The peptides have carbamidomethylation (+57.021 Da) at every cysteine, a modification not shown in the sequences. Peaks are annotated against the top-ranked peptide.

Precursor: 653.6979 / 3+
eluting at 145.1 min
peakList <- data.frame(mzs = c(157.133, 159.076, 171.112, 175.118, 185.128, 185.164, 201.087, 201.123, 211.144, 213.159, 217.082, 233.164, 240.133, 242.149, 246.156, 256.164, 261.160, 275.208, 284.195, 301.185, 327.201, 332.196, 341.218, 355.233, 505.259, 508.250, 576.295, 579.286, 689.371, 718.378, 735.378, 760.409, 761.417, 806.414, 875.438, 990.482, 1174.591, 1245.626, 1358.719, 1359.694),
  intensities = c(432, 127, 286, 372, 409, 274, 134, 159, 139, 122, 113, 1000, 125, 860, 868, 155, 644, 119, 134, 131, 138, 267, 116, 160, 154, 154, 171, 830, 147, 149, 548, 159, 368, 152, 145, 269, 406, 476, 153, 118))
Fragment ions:
ion	m/z
y2	275.208
y4	505.259
y5	576.295
y6	689.371
y7	760.409
y8	875.438
y9	990.482
y11	1174.591
y12	1245.626
y13	1358.719
b2	261.160
b3	332.196
y11-17^2+	579.286
a2	233.164
internal-LA-28	157.133
internal-AV	171.112
internal-LA	185.128
internal-VL-28	185.164
internal-VL	213.159
internal-AAV	242.149
internal-LAA	256.164
internal-VLA	284.195
internal-AAVV	341.218
internal-VLAA	355.233
Peptide: LFAAVVLAALDDAIADDKK
Assignment confidence: very high
Mods: none; Formula: C89H147N21O28; Precursor mass error: -0.3 ppm; Intensity explained: 68%; Backbone bonds with an ion: 12 of 18; Source protein: Elongation factor P (SPO1243, Q5LU16); Organism: Ruegeria pomeroyi; Measured neutral mass: 1958.072 Da; Order not fixed by the main ion series: L1-F2, A4-V6, A9-L10

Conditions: The study covers Alteromonas macleodii and Ruegeria pomeroyi DSS-3. Recorded for this sample: strain: DSS-3; material: cells; medium: acetate. Proteolysis was carried out with trypsin. These spectra were measured on Orbitrap Fusion.